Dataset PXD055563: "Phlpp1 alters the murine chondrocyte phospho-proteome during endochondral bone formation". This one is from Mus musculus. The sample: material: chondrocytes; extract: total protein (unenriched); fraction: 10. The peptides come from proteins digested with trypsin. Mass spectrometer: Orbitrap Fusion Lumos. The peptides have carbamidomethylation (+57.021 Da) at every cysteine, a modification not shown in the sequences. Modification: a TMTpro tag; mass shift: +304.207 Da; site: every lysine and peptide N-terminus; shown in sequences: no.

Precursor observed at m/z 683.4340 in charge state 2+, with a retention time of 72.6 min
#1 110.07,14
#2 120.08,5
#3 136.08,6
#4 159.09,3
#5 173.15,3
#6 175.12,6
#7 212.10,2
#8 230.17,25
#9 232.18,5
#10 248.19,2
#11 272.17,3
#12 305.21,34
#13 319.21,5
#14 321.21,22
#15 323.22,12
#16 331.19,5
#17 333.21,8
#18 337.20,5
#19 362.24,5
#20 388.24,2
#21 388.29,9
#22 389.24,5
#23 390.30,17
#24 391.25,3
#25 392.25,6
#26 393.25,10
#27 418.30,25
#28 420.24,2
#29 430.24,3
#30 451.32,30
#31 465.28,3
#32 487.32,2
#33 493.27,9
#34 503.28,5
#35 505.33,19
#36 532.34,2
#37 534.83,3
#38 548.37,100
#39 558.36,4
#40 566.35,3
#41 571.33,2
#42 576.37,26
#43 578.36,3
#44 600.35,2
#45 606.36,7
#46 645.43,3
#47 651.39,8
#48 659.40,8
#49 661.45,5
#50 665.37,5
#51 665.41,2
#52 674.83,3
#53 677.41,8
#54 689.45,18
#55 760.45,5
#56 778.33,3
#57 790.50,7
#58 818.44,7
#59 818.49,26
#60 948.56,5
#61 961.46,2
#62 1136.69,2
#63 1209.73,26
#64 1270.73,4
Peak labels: 451.32 (y1), 548.37 (y2), 677.41 (y3), 790.50 (y4), 948.56 (y6), 418.30 (b1), 505.33 (b2), 576.37 (b3), 689.45 (b4), 818.49 (b5), 659.40 (y3-H2O), 487.32 (b2-H2O), 558.36 (b3-H2O), 390.30 (a1), 661.45 (a4), 305.21 (intact tag)
Assignment: ISAIEPK
Reliability: very high, 99%
Formula: C50[13C]14H110N10[15N]4O17 | Monoisotopic mass: 1364.8524 Da | Bonds covered: 6 of 6 | Organism: Mus musculus | Residues the ladder does not order: none